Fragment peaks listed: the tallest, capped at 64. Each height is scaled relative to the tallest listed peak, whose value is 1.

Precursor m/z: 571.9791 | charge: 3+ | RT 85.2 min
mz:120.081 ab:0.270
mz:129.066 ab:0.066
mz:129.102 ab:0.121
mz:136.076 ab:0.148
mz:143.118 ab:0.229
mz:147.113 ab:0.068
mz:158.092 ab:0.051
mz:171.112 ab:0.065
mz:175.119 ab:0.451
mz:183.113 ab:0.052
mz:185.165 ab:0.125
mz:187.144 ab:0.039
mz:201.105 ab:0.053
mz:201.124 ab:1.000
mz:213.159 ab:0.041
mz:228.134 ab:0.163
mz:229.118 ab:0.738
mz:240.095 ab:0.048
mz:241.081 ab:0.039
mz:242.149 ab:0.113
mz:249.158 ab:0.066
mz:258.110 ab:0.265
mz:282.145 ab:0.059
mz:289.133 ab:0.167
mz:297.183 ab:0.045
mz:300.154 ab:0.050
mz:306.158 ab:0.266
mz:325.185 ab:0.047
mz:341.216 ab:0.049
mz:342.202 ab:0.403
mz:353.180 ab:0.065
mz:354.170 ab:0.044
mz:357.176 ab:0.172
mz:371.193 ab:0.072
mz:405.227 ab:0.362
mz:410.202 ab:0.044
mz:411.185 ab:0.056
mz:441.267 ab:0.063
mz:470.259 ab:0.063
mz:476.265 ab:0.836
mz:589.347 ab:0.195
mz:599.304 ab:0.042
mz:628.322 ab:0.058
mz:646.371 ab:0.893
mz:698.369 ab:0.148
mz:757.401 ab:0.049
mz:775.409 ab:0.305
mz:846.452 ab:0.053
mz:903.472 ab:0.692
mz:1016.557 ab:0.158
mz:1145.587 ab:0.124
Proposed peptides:
#1 DLLVQEIGAEGLAVMR (99%)
Modified residues: none
Chemical formula: C74H128N20O24S
Calculated mass: 1712.9131 Da
Precursor mass error: +1.4 ppm
Matched intensity: 88%
Protein: Probable D-lactate dehydrogenase, mitochondrial (DPMN_171111, A0A9D4IDV7)
Location: 437-452
Organism: Dreissena polymorpha
Measured neutral mass: 1712.915 Da
Ion assignments: {"GA internal": 129.066, "IG-CO internal": 143.118, "y_1-NH3": 158.092, "IG internal": 171.112, "y_1": 175.119, "LV-CO internal": 185.165, "a_2": 201.124, "LV internal": 213.159, "VQ internal": 228.134, "b_2": 229.118, "QE-H2O internal": 240.095, "IGA internal": 242.149, "QE internal": 258.110, "EIG-H2O internal": 282.145, "y_2-NH3": 289.133, "EIG internal": 300.154, "y_2": 306.158, "LVQ internal": 341.216, "b_3": 342.202, "QEI-H2O internal": 353.180, "VQE internal": 357.176, "QEI internal": 371.193, "y_3": 405.227, "b_4": 441.267, "LVQE internal": 470.259, "y_4": 476.265, "y_5": 589.347, "y_12-H2O++": 628.322, "y_6": 646.371, "b_6": 698.369, "y_7-H2O": 757.401, "y_7": 775.409, "y_8": 846.452, "y_9": 903.472, "y_10": 1016.557, "y_11": 1145.587}

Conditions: The sample was prepared from Dreissena polymorpha. Cleaved with trypsin. Acquisition instrument: Q Exactive.